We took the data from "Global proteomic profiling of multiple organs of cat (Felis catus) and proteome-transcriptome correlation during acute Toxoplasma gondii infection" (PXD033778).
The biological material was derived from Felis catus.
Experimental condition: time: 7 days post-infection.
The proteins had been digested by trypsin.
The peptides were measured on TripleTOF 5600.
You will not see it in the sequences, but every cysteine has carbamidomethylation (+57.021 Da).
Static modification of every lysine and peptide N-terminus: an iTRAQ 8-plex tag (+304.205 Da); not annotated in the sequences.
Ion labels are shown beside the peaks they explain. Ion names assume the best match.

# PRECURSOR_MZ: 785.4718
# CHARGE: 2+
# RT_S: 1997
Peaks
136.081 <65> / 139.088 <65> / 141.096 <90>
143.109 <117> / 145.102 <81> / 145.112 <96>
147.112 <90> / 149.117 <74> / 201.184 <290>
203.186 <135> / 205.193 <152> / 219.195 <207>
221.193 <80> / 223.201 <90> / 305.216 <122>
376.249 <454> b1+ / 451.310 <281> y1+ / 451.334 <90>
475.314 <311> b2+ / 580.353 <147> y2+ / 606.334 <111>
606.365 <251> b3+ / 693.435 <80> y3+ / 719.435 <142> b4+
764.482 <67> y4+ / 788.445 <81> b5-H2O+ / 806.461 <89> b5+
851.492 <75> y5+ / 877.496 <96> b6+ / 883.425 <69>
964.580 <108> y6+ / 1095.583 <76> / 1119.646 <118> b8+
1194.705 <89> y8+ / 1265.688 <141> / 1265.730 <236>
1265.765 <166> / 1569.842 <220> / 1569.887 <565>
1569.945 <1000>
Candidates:
1. AVMISAIEK, very strong, 99%
Modified residues: only the fixed ones
Elemental formula: C56[13C]14H124N16[15N]2O19S
Calculated mass: 1568.9421 Da
Precursor mass error: -8.3 ppm
Share of listed intensity explained: 35%
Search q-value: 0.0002
Protein: Splicing factor 3B subunit 3 (SF3B3, M3WBJ5)
Protein's organism: Felis catus